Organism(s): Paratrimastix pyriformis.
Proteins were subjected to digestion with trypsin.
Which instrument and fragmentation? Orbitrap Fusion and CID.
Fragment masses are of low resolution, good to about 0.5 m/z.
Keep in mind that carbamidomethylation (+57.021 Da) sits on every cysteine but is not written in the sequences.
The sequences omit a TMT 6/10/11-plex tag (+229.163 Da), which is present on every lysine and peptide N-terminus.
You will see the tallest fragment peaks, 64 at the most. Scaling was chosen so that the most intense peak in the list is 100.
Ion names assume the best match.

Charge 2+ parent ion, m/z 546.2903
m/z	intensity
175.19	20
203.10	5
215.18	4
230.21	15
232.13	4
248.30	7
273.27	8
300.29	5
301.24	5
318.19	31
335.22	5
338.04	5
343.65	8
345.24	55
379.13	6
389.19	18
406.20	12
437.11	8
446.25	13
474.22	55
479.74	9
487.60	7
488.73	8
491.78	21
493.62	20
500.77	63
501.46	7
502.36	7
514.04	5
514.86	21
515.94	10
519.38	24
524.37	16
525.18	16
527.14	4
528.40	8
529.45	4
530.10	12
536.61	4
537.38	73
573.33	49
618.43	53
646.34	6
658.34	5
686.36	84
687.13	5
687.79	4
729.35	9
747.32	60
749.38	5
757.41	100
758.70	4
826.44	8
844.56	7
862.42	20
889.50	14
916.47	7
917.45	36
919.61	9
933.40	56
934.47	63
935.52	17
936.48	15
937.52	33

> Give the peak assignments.
m/z 175.19: y1
m/z 335.22: y2
m/z 406.20: y3
m/z 519.38: y4
m/z 618.43: y5
m/z 747.32: y6
m/z 345.24: b1
m/z 474.22: b2
m/z 573.33: b3
m/z 686.36: b4
m/z 757.41: b5
m/z 917.45: b6
m/z 389.19: y3-NH3
m/z 729.35: y6-H2O
m/z 446.25: a2
m/z 889.50: a6
m/z 537.38: prec-H2O(2+)

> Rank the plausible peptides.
{"DEVLACR": 0.99}